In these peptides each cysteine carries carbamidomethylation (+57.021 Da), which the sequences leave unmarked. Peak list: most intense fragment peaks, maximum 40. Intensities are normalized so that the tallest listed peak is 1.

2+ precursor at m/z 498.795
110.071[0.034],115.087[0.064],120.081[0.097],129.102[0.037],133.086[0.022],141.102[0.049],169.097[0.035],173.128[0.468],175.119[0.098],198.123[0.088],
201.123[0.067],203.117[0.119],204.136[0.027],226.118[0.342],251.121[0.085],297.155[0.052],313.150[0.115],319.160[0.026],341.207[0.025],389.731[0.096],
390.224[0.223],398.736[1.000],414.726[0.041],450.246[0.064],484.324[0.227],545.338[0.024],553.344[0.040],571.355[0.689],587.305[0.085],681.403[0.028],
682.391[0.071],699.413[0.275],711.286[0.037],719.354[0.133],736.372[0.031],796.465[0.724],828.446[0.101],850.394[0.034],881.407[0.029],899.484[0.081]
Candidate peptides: {"SLPQSPIVR": "very strong"}
Mods: none
Chemical formula: C44H77N13O13
Bond coverage: 5 of 8
Protein match: Glycosylated lysosomal membrane protein (GLMP, Q8WWB7)
Position in protein: 312-320
Taxon: Homo sapiens
Neutral mass: 995.575 Da
Order not shown by the fragments: S1-L2, P6-V8
Explained peaks:
| m/z | ion |
|---|---|
| 398.736 | y(7)++ |
| 796.465 | y(7) |
| 571.355 | y(5) |
| 173.128 | a(2) |
| 226.118 | internal-PQ |
| 699.413 | y(6) |
| 484.324 | y(4) |
| 390.224 | y(7)-NH3++ |
| 313.150 | internal-PQS |
| 175.119 | y(1) |
| 389.731 | y(7)-H2O++ |
| 198.123 | internal-PQ-CO |
| 682.391 | y(6)-NH3 |
| 201.123 | b(2) |
| 553.344 | y(5)-H2O |
| 681.403 | y(6)-H2O |
| 341.207 | y(6)-H2O++ |

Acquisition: The sample was sourced from Homo sapiens. Frag. method: HCD.